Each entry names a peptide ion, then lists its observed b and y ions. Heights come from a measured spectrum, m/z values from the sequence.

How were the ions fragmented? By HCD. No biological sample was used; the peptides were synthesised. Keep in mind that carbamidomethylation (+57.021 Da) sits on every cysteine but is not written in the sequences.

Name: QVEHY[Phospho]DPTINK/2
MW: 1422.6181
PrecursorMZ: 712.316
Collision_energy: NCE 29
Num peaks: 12
147.113 250 y1
228.134 60 b2
261.156 819 y2
357.177 60 b3
374.240 90 y3
534.232 90 y8(2+)
572.340 999 y5
598.753 240 y9(2+)
852.292 100 b6
930.397 290 y7
1067.456 110 y8
1163.477 70 b9

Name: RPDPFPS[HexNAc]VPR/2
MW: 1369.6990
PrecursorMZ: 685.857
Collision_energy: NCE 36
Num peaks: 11
175.119 40 y1
254.161 110 b2
272.172 60 y2
369.188 999 b3
371.240 10 y3
613.309 20 b5
758.404 30 y5
1002.525 939 y7
1099.542 10 b8
1117.552 30 y8
1214.605 50 y9

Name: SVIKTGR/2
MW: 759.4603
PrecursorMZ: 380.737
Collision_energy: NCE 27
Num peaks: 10
175.119 40 y1
187.108 350 b2
231.145 60 y4(2+)
232.140 50 y2
287.687 460 y5(2+)
300.192 20 b3
333.188 420 y3
337.221 90 y6(2+)
461.283 789 y4
574.367 999 y5